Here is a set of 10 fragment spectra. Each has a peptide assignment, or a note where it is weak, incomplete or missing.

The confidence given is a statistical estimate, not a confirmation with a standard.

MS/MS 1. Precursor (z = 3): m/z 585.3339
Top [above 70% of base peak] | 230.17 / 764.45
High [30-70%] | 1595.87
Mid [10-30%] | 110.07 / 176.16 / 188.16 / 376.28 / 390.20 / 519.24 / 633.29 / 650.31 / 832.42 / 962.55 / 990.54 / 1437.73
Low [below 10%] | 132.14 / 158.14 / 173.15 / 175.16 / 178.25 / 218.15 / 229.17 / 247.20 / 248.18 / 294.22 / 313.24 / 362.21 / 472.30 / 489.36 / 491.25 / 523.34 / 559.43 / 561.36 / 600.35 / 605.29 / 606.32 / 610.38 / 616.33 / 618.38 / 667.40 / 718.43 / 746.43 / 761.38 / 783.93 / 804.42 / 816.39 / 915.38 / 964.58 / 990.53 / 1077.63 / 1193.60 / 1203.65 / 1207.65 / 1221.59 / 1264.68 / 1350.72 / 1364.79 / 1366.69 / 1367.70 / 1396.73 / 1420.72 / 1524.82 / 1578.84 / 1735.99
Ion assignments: 230.17 (tag ion), 362.21 (a1), 376.28 (y1), 390.20 (b1), 491.25 (a2), 519.24 (b2), 523.34 (y2), 561.36 (y6++), 605.29 (a3), 610.38 (y3), 616.33 (b7++), 618.38 (y7++), 633.29 (b3), 667.40 (y4), 746.43 (y5-H2O), 764.45 (y5), 962.55 (a4), 990.54 (b4), 1364.79 (y8)
Rank 1: (tmt)-C(cam)ENK(tmt)PGSFK(tmt)
ID confidence: near certain, 99%
Matched intensity: 54%

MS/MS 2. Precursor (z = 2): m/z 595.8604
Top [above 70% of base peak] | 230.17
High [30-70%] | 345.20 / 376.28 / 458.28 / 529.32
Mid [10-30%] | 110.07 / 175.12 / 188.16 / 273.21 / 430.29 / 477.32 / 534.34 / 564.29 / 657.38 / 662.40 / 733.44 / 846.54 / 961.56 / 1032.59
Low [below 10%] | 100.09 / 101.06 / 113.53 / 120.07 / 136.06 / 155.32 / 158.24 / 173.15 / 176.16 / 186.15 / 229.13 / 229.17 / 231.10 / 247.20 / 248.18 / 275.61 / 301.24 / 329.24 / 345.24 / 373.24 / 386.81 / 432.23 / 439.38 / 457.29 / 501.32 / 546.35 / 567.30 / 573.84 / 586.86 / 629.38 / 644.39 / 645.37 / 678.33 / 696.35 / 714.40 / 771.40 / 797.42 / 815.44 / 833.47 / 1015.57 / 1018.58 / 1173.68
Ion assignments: 230.17 (tag ion), 345.20 (b1), 376.28 (y1), 430.29 (a2), 458.28 (b2), 477.32 (y2), 501.32 (a3), 529.32 (b3), 534.34 (y3), 586.86 (precursor-H2O++), 629.38 (a4), 644.39 (y4-H2O), 645.37 (y4-NH3), 657.38 (b4), 662.40 (y4), 714.40 (b5), 733.44 (y5), 815.44 (b6)
Rank 1: (tmt)-DLAQGTK(tmt)
ID confidence: likely, 80%
Could also be: (tmt)-DIAQGTK(tmt) (long shot, 15%)
The I/L forms fit the peaks equally well.

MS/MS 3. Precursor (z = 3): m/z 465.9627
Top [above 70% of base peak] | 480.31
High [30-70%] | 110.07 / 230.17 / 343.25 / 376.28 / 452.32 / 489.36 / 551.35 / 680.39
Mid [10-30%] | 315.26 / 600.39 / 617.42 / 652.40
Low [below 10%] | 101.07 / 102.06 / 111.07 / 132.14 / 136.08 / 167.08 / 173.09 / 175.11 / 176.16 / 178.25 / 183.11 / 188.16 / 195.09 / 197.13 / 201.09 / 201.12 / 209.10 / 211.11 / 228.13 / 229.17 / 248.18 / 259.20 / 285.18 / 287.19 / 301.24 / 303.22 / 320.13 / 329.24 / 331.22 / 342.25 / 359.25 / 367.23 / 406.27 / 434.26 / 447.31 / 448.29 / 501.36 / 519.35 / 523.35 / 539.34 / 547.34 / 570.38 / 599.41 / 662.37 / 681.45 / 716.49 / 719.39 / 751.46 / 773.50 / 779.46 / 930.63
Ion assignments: 101.07 (immonium Q), 102.06 (immonium E), 110.07 (immonium H), 201.09 (AE internal), 209.10 (HA internal), 228.13 (VQ internal), 230.17 (tag ion), 315.26 (a1), 343.25 (b1), 359.25 (y1-NH3), 376.28 (y1), 452.32 (a2), 480.31 (b2), 489.36 (y2), 523.35 (a3), 551.35 (b3), 599.41 (y3-H2O), 600.39 (y3-NH3), 617.42 (y3), 652.40 (a4), 680.39 (b4), 716.49 (y4), 751.46 (a5), 779.46 (b5)
Rank 1: (tmt)-IHAEVQLK(tmt)
ID confidence: near certain, 99%
Matched intensity: 81%

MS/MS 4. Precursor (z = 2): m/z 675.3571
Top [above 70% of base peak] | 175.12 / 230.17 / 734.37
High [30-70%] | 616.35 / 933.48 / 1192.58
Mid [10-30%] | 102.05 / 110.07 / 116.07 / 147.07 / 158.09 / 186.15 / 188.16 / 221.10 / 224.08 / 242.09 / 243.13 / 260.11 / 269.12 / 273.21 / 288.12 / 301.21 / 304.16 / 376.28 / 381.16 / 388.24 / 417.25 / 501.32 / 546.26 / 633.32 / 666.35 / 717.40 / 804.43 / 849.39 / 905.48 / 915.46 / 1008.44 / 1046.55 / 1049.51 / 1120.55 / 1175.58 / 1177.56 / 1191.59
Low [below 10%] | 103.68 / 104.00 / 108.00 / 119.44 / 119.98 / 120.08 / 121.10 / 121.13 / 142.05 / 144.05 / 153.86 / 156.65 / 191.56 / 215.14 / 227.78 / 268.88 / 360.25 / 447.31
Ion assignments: 102.05 (immonium E), 175.12 (y1), 215.14 (EL-CO internal), 230.17 (tag ion), 243.13 (EL internal), 273.21 (a1), 301.21 (b1), 304.16 (y2), 360.25 (a2), 388.24 (b2), 417.25 (y3), 501.32 (b3), 616.35 (b4), 633.32 (y5), 666.35 (precursor-H2O++), 717.40 (b5), 734.37 (y6), 804.43 (b6), 849.39 (y7), 905.48 (a7), 915.46 (b7-H2O), 933.48 (b7), 1049.51 (y9)
Rank 1: (tmt)-ASLDTSELER
ID confidence: near certain, 99%
Matched intensity: 59%

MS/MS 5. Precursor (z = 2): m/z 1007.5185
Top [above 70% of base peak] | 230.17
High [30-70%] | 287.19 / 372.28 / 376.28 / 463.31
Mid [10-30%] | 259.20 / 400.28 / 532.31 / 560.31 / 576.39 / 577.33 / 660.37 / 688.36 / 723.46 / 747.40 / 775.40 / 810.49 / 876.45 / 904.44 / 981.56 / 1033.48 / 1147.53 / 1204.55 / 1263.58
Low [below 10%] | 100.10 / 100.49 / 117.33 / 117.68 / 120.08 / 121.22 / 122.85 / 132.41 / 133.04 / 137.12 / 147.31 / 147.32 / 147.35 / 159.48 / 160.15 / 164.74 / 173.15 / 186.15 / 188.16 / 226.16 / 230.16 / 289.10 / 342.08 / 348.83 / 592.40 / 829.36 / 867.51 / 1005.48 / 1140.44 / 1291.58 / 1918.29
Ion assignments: 120.08 (immonium F), 133.04 (immonium C(cam)), 230.17 (tag ion), 259.20 (a1), 287.19 (b1), 289.10 (C(cam)Q internal), 372.28 (a2), 376.28 (y1), 400.28 (b2), 463.31 (y2), 532.31 (a3), 560.31 (b3), 576.39 (y3), 660.37 (a4), 688.36 (b4), 723.46 (y4), 747.40 (a5), 775.40 (b5), 810.49 (y5), 867.51 (y6), 876.45 (a6), 904.44 (b6), 981.56 (y7), 1005.48 (a7), 1033.48 (b7), 1147.53 (b8), 1204.55 (b9), 1263.58 (a10), 1291.58 (b10)
Rank 1: (tmt)-GIC(cam)QSEENGSFLSK(tmt)
ID confidence: near certain, 99%
Matched intensity: 80%

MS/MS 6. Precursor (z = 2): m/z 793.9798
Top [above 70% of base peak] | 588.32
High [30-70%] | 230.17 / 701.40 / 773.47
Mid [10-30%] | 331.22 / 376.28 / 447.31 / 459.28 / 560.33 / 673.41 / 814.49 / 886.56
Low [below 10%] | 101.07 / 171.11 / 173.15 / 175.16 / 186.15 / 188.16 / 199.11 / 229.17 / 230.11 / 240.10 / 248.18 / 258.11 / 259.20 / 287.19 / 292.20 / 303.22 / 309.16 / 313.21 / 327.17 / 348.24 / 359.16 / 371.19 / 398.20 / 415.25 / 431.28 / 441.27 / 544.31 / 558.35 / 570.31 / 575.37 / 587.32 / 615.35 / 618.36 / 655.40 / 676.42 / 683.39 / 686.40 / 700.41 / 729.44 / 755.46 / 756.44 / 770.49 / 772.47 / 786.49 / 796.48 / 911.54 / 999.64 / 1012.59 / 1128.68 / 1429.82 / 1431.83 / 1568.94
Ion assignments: 101.07 (immonium Q), 171.11 (PT-CO internal), 199.11 (PT internal), 230.11 (TQ internal), 230.17 (tag ion), 240.10 (QE-H2O internal), 258.11 (QE internal), 303.22 (a1), 309.16 (PTQ-H2O internal), 327.17 (PTQ internal), 331.22 (b1), 371.19 (QEI internal), 376.28 (y1), 398.20 (PTQA internal), 431.28 (a2), 441.27 (b2-H2O), 447.31 (y2), 459.28 (b2), 558.35 (y3-NH3), 560.33 (a3), 570.31 (b3-H2O), 575.37 (y3), 588.32 (b3), 673.41 (a4), 676.42 (y4), 683.39 (b4-H2O), 701.40 (b4), 755.46 (y5-H2O), 756.44 (y5-NH3), 773.47 (y5), 786.49 (a5), 796.48 (b5-H2O), 814.49 (b5), 886.56 (y6), 911.54 (b6), 999.64 (y7), 1012.59 (b7), 1128.68 (y8)
Rank 1: (tmt)-TQEIIPTQAK(tmt)
ID confidence: near certain, 99%
Matched intensity: 89%

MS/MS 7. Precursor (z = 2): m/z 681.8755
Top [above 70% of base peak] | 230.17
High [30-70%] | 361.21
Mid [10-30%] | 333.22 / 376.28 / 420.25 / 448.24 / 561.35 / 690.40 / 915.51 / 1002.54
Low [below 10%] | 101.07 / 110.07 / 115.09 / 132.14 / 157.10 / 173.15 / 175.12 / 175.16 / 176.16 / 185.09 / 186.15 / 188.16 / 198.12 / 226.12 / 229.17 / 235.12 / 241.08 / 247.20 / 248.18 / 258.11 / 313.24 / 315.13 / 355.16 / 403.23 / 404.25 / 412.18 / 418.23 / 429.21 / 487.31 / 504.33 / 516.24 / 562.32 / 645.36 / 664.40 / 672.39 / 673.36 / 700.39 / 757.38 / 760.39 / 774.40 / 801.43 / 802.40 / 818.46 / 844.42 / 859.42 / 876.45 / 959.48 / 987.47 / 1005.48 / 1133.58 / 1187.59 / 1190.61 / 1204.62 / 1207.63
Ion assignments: 101.07 (immonium Q), 157.10 (SP-CO internal), 185.09 (SP internal), 198.12 (PQ-CO internal), 226.12 (PQ internal), 230.17 (tag ion), 258.11 (QE internal), 315.13 (QEG internal), 333.22 (a1), 355.16 (PQE internal), 361.21 (b1), 376.28 (y1), 412.18 (PQEG internal), 420.25 (a2), 448.24 (b2), 487.31 (y2-NH3), 504.33 (y2), 561.35 (y3), 645.36 (a4), 672.39 (y4-H2O), 673.36 (b4), 690.40 (y4), 774.40 (a5), 801.43 (y5-NH3), 802.40 (b5), 818.46 (y5), 859.42 (b6), 915.51 (y6), 959.48 (a7), 987.47 (b7), 1002.54 (y7)
Rank 1: (tmt)-MSPQEGQK(tmt)
ID confidence: near certain, 99%
Matched intensity: 78%

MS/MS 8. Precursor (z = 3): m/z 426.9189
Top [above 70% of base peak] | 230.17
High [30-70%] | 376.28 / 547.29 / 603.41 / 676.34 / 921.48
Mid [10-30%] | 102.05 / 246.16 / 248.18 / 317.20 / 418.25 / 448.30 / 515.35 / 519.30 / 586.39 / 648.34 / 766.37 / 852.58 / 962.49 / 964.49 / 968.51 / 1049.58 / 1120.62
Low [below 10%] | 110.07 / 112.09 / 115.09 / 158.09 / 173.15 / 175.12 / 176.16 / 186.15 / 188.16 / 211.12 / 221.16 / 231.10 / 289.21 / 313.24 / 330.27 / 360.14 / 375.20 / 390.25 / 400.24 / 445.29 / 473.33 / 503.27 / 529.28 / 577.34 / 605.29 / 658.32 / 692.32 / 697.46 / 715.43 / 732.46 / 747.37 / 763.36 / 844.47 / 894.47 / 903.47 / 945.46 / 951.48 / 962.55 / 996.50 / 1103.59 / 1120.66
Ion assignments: 102.05 (immonium E), 112.09 (immonium R-NH3), 230.17 (tag ion), 231.10 (TE internal), 289.21 (a1), 317.20 (b1), 360.14 (TEE internal), 376.28 (y1), 390.25 (a2), 400.24 (b2-H2O), 418.25 (b2), 515.35 (y2-NH3), 519.30 (a3), 529.28 (b3-H2O), 547.29 (b3), 586.39 (y3-NH3), 603.41 (y3), 648.34 (a4), 658.32 (b4-H2O), 676.34 (b4), 715.43 (y4-NH3), 732.46 (y4), 747.37 (b5), 844.47 (y5-NH3), 903.47 (b6), 962.55 (y6)
Rank 1: (tmt)-STEEARK(tmt)
ID confidence: near certain, 99%
Matched intensity: 59%

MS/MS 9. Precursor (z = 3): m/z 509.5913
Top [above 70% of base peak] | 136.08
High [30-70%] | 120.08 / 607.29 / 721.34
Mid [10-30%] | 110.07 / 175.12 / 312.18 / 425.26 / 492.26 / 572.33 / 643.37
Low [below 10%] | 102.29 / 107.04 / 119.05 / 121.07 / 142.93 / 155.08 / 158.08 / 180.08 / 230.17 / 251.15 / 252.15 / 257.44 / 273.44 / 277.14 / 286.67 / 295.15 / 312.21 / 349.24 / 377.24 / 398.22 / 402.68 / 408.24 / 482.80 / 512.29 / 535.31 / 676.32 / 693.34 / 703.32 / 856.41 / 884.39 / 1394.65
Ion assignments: 110.07 (immonium H), 120.08 (immonium F), 136.08 (immonium Y), 175.12 (y1), 230.17 (tag ion), 251.15 (LH internal), 286.67 (y4++), 295.15 (y2-NH3), 312.18 (y2), 349.24 (a1), 377.24 (b1), 398.22 (FLH internal), 408.24 (y3-NH3), 425.26 (y3), 492.26 (b2), 572.33 (y4), 607.29 (b3), 643.37 (y5), 693.34 (a4), 703.32 (b4-H2O), 721.34 (b4), 856.41 (a5), 884.39 (b5)
Rank 1: (tmt)-FDDNYAFLHR
ID confidence: near certain, 99%
Matched intensity: 89%

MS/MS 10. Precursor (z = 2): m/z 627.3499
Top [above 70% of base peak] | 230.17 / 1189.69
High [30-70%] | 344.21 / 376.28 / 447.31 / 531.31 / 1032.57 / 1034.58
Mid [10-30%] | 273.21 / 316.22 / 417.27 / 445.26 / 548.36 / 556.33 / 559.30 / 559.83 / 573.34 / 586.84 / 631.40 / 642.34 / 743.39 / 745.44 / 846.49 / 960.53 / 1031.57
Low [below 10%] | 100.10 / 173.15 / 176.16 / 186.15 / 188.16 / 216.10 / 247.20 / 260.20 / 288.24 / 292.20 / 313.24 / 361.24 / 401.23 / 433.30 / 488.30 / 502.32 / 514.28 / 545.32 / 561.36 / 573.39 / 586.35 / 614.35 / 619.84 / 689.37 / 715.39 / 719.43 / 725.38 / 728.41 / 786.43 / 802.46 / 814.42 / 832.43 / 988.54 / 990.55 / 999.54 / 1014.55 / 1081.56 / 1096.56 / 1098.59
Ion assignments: 230.17 (tag ion), 316.22 (a1), 344.21 (b1), 376.28 (y1), 417.27 (a2), 445.26 (b2), 447.31 (y2), 531.31 (a3), 548.36 (y3), 559.30 (b3), 631.40 (y4-CH4SO), 642.34 (b4-CH4SO), 743.39 (b5-CH4SO), 745.44 (y5-CH4SO), 814.42 (b6-CH4SO), 846.49 (y6-CH4SO)
Rank 1: (tmt)-NTNM(ox)TAK(tmt)
ID confidence: near certain, 99%
Matched intensity: 49%

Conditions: In terms of species, the sample is from Homo sapiens. The peptides come from proteins digested with trypsin. MS used: Q Exactive.